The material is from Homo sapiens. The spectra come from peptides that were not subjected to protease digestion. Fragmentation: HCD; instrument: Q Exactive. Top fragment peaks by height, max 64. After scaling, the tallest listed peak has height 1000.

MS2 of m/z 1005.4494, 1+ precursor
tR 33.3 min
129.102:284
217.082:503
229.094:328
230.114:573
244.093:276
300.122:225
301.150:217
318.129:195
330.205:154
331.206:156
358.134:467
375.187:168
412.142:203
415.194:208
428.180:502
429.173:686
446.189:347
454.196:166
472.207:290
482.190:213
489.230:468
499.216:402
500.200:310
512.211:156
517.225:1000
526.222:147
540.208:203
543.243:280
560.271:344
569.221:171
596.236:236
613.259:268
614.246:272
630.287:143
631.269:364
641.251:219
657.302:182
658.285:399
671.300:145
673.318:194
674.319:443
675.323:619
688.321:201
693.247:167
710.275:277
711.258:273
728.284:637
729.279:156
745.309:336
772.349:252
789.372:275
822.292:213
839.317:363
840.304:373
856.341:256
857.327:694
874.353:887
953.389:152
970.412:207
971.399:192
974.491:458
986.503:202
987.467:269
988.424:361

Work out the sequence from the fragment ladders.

The precursor at m/z 1005.4494 with charge 1+ has a neutral mass of 1004.442 Da.

In the y series, reading runs from the C-terminus and begins at water plus a proton (19.018):
y? 375.187: +356.169 = an unassigned stretch
y? 489.230: +114.043 = N
y? 560.271: +71.041 = A
y? 688.321: +128.050 = Q
y? 789.372: +101.051 = T
MH+ - last y ion: 216.08 = maybe C + L/I, or D + T, or E + S; order not shown

b series, read from the N-terminus, starting from a proton (1.007):
b2 217.082: +216.075 = maybe C + L/I, or D + T, or E + S; order not shown
b3 318.129: +101.047 = T
b4 446.189: +128.060 = Q
b5 517.225: +71.036 = A
b6 631.269: +114.044 = N
b7 745.309: +114.040 = N
b8 874.353: +129.044 = E
How far from the last b ion to MH+ minus water? 113.09 = L/I

That gives {216.075}TQANNEL; these steps do not settle the rest. Mass does not tell L from I, so L stands for either.

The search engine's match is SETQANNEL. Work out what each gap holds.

Gap 216.075 -> SE (216.075)
The whole peptide comes to 1004.441 Da, against 1004.442 measured.

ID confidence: secure
Annotated peaks: 517.225 = b5; 874.353 = b8; 857.327 = b8-NH3; 429.173 = int. ANNE; 728.284 = b7-NH3; 230.114 = int. TQ; 217.082 = b2; 428.180 = b4-H2O; 489.230 = y4; 358.134 = int. NNE; 499.216 = b5-H2O; 631.269 = b6; 988.424 = precursor-NH3; 446.189 = b4; 560.271 = y5; 745.309 = b7; 229.094 = int. NN; 500.200 = b5-NH3; 472.207 = y4-NH3; 543.243 = y5-NH3; 244.093 = int. NE; 789.372 = y7; 614.246 = b6-NH3; 613.259 = b6-H2O; 856.341 = b8-H2O; 772.349 = y7-NH3; 301.150 = int. TQA; 415.194 = int. TQAN; 688.321 = y6; 318.129 = b3; 375.187 = y3; 671.300 = y6-NH3